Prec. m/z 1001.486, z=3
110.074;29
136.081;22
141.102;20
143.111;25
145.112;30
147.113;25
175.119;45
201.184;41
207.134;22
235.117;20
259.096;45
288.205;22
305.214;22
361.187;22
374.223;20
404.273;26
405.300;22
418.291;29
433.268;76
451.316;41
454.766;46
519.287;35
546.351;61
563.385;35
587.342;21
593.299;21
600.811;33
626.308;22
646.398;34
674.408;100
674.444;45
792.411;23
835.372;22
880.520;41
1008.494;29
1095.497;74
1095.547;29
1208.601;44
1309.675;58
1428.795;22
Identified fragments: y1 = 175.119, y5 = 593.299, y9 = 1008.494, y10 = 1095.497, y11 = 1208.601, y12 = 1309.675, b1 = 433.268, b2 = 546.351, b3 = 674.408, b5^2+ = 454.766, b6^2+ = 519.287, b7^2+ = 600.811, int(PH) = 235.117, H immonium = 110.074
Candidates:
#1 (itraq8)-QLQPHEYSTGTFTLSNLGMFGVDR	0.90
Formula: C126[13C]7H204N35[15N]O41S

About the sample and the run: The sample derives from Arachis hypogaea. Sample conditions: run type: fraction series; material: shell; extract: high-pH reversed-phase peptide fraction; itraq channels: mixed treatment conditions. The digest was prepared with trypsin. Run on TripleTOF 5600.